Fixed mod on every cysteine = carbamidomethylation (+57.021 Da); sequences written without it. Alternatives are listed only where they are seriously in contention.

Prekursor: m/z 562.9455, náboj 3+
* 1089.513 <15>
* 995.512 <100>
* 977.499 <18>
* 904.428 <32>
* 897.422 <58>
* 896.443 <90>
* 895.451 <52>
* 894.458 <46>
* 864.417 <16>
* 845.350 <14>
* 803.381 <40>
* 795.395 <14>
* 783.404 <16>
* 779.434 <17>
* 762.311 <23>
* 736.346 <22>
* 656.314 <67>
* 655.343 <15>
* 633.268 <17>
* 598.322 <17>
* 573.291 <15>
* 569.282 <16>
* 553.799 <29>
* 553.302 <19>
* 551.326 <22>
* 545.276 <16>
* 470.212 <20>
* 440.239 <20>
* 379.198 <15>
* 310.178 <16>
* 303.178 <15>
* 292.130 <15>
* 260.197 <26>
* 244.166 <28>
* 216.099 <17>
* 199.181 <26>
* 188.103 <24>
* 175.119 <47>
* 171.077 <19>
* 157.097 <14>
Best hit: KPSDGLGQTFSEHQR (prob. 99%)
Molecular formula: C71H111N23O25
Precursor mass error: +1.5 ppm
Intensity explained: 28%
Residues the ladder does not order: K1-S3, D4-L6
Labelled peaks:
* 1089.513 <15> y9
* 995.512 <100> n/a
* 977.499 <18> n/a
* 904.428 <32> y7
* 897.422 <58> n/a
* 896.443 <90> n/a
* 895.451 <52> n/a
* 894.458 <46> n/a
* 864.417 <16> n/a
* 845.350 <14> n/a
* 803.381 <40> y6
* 795.395 <14> n/a
* 783.404 <16> b8
* 779.434 <17> n/a
* 762.311 <23> n/a
* 736.346 <22> n/a
* 656.314 <67> y5
* 655.343 <15> b7
* 633.268 <17> n/a
* 598.322 <17> b6
* 573.291 <15> n/a
* 569.282 <16> y4
* 553.799 <29> n/a
* 553.302 <19> n/a
* 551.326 <22> n/a
* 545.276 <16> n/a
* 470.212 <20> n/a
* 440.239 <20> y3
* 379.198 <15> n/a
* 310.178 <16> n/a
* 303.178 <15> y2
* 292.130 <15> n/a
* 260.197 <26> n/a
* 244.166 <28> n/a
* 216.099 <17> n/a
* 199.181 <26> n/a
* 188.103 <24> n/a
* 175.119 <47> y1
* 171.077 <19> n/a
* 157.097 <14> b3(2+)

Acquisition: Sample species: Bombyx mori. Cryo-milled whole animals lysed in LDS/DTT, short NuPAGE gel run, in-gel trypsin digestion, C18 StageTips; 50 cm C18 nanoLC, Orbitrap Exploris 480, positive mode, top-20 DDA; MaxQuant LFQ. Experimental condition: material: whole animal; time: pupa, day 3 post-pupation; stage: pupa. Enzyme: trypsin. Instrument used: Orbitrap Exploris 480. Fragmentation used: HCD.